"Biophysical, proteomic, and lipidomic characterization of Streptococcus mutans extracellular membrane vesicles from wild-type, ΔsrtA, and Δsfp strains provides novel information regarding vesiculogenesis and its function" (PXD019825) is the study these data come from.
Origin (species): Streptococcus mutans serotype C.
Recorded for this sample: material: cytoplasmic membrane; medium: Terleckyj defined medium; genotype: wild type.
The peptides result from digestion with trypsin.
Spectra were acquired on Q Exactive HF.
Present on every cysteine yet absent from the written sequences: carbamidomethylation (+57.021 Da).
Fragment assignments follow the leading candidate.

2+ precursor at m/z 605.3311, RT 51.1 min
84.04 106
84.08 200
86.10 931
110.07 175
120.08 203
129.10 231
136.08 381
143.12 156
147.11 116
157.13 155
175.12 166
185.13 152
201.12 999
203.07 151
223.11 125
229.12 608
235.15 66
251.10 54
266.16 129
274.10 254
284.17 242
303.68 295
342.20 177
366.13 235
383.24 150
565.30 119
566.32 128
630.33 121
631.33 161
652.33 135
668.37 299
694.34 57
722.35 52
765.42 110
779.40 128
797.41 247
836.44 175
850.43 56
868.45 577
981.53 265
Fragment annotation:
m/z 201.12: a2
m/z 86.10: imm L/I
m/z 229.12: b2
m/z 868.45: y8
m/z 668.37: y6
m/z 981.53: y9
m/z 797.41: y7
m/z 284.17: y2
m/z 129.10: y1-18
m/z 84.08: imm K-17
m/z 342.20: b3
m/z 110.07: imm H
m/z 157.13: internal IA-28
m/z 185.13: internal IA
m/z 383.24: y3
m/z 266.16: y2-18
m/z 779.40: y7-18
m/z 147.11: y1
m/z 84.04: imm E-18
Proposed peptide: DIIAEGLDVHK
Certainty: 0.90
Other contenders: n/a
Modifications: none
Formula: C53H88N14O18
Monoisotopic mass: 1208.6401 Da
Precursor mass error: +6.2 ppm
Share of listed intensity explained: 65%
Bond coverage: 7 of 10
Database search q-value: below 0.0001
Protein: Oligopeptide transport ATP-binding protein OppF (oppF, P72479)
Taxon: Streptococcus mutans
Precursor neutral mass: 1208.648 Da
Stretches of unproven order: D1-I2, G6-D8